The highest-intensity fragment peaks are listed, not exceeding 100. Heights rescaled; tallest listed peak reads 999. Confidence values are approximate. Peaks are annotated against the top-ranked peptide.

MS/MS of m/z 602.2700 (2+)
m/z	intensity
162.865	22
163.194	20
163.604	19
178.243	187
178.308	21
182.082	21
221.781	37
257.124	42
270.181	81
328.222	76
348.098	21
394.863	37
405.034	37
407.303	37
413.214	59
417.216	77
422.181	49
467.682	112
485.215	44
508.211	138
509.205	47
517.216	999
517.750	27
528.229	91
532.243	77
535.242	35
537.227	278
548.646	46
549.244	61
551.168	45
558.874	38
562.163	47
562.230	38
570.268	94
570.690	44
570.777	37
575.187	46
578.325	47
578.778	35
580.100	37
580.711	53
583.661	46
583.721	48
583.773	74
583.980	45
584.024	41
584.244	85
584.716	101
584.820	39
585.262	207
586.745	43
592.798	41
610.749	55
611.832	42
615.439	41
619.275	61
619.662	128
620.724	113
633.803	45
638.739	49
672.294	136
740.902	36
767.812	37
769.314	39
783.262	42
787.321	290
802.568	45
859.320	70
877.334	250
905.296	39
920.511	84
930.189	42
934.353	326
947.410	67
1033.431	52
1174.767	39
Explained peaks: 257.124 = y_2; 413.214 = y_4; 585.262 = y_6; 672.294 = y_7; 787.321 = y_8; 934.353 = y_9; 467.682 = y_9^2+; 1033.431 = y_10; 517.216 = y_10^2+; 270.181 = b_3; 417.216 = b_4; 532.243 = b_5; 619.275 = b_6; 947.410 = b_10; 769.314 = y_8-18; 485.215 = y_10-64^2+; 508.211 = y_10-18^2+; 570.268 = p-64^2+
Best hit: GIVM[+15.9949]DSGDGVTH, 99%
Elemental formula: C48H78N14O20S | Intensity explained: 46% | Backbone bonds with an ion: 7 of 11 | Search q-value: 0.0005 | Neutral mass: 1202.525 Da | Order not shown by the fragments: G1-I2, G7-D8, G9-V10, T11-H12

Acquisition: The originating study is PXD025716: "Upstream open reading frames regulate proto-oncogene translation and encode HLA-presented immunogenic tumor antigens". Taxon: Homo sapiens. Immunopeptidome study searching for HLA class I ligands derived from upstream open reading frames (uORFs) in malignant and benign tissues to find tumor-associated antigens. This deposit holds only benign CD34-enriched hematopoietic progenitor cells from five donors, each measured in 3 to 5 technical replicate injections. Sample details: material: CD34-enriched hematopoietic progenitor cells from mobilized blood; clinical group: benign (no hematological malignancy); extract: HLA class I peptides (W6/32 immunoaffinity); method: nano-LC-MS/MS, Orbitrap Fusion Lumos, CID, positive. Digestion protocol: none (no protease). Fragmentation method: CID.